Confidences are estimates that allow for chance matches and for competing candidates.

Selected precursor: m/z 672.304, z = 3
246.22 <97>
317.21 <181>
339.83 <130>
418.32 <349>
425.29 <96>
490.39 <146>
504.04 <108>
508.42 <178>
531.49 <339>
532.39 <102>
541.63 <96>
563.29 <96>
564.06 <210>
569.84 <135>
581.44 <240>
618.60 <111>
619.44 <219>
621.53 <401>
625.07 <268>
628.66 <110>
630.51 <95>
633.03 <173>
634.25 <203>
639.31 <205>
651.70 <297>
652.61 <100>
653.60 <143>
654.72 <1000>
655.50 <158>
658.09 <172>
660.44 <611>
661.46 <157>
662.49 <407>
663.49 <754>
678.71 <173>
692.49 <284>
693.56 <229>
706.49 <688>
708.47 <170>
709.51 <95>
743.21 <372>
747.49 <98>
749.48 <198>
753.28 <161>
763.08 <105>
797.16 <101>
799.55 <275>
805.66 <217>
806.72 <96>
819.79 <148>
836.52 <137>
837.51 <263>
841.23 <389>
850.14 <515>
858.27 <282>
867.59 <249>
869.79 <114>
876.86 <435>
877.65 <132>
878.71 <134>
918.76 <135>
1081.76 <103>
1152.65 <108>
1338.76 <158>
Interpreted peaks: 246.22 y2 +AR; 317.21 y3 +A; 418.32 y4 +T; 531.49 y5 +I; 339.83 y6^2 +F; 749.48 y7 +A; 836.52 y8 +S; 763.08 y14^2; 878.71 y16^2 +C(cam)A; 743.21 b14^2; 799.55 b15^2 +I; 850.14 b16^2 +T; 581.44 b11-H2O^2; 841.23 b16-H2O^2; 660.44 b13-H2O^2 or y6-H2O; 532.39 y5 M+1
Peptide: DSGC(cam)AGGFYTYSAFITAAR
Estimated confidence: 0.99
Chemical formula: C89H127N23O29S; Calculated monoisotopic mass: 2013.8891 Da; Explained intensity: 28%; Bond coverage: 9 of 18; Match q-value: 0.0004; From protein: Chitin-binding type-1 domain-containing protein (SELMODRAFT_443112, D8RYP3); Position in protein: 90-108; Observed mass: 2013.890 Da; Stretches of unproven order: D1-G3, C4-A5, G6-Y11, A18-R19

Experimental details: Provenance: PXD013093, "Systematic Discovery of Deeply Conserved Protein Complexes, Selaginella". Sample species: Selaginella moellendorffii. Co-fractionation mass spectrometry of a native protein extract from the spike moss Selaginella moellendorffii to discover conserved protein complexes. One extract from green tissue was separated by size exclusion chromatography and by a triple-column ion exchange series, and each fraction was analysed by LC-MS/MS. Proteins were cut into peptides with trypsin. MS/MS acquired on Orbitrap Fusion Lumos. MS2 resolution: low (0.5 m/z tolerance).